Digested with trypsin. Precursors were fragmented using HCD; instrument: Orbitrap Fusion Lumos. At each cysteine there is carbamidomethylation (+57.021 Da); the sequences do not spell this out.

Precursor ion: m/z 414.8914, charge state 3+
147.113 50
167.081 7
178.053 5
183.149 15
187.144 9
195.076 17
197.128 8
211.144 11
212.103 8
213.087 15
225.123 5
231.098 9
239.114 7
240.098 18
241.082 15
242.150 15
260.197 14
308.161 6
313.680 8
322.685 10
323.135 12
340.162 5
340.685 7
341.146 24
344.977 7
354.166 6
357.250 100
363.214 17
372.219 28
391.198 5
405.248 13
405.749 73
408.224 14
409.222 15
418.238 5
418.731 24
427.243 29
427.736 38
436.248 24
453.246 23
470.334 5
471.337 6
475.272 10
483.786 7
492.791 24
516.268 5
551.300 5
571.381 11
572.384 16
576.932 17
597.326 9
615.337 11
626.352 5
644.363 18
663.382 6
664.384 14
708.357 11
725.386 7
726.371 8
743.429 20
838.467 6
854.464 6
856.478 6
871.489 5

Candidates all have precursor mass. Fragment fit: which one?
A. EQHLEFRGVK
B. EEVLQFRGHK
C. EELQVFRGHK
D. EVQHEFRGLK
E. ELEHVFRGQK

C, which is EELQVFRGHK. b and y ions with a match: 1 for A, 4 for B, 8 for C, 2 for D and 3 for E.

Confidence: 99%
Assignments: 147.113: y1; 231.098: a2; 241.082: b2-H2O; 322.685: y5(2+); 354.166: b3-H2O; 372.219: y6(2+); 427.736: y7-NH3(2+); 436.248: y7(2+); 492.791: y8(2+); 644.363: y5; 743.429: y6; 854.464: y7-NH3; 871.489: y7